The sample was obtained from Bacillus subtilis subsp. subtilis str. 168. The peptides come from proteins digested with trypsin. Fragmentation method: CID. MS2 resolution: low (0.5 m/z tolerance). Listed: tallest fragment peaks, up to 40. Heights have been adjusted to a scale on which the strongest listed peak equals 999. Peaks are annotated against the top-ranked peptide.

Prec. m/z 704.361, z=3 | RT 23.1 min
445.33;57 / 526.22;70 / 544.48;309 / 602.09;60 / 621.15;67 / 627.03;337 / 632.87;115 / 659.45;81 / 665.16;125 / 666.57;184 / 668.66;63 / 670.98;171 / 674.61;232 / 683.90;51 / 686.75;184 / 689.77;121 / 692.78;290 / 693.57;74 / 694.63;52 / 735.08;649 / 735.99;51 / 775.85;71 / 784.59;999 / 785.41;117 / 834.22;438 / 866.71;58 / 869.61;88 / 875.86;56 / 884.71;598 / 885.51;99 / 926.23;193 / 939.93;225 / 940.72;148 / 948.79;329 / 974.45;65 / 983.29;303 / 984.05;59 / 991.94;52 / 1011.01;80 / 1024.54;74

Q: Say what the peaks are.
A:
544.48 y_10 2+
602.09 y_11 2+
666.57 y_12 2+
735.08 y_13 2+
784.59 y_14 2+
834.22 y_15 2+
884.71 y_16 2+
948.79 y_17 2+
632.87 y_17 3+
670.98 y_18 3+
445.33 b_4
1024.54 b_9
869.61 b_16 2+
926.23 b_17 2+
983.29 b_18 2+
526.22 b_5-H2O

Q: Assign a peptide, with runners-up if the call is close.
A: TNQTVVHEDNAAIRGMINK
How sure: near certain

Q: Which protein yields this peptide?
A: Large ribosomal subunit protein uL30 (rpmD, P19947), residues 31 to 49.

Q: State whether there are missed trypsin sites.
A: Yes, 1; the enzyme did not cut after R14.

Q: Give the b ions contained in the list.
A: b4, b9, b16, b17 and b18.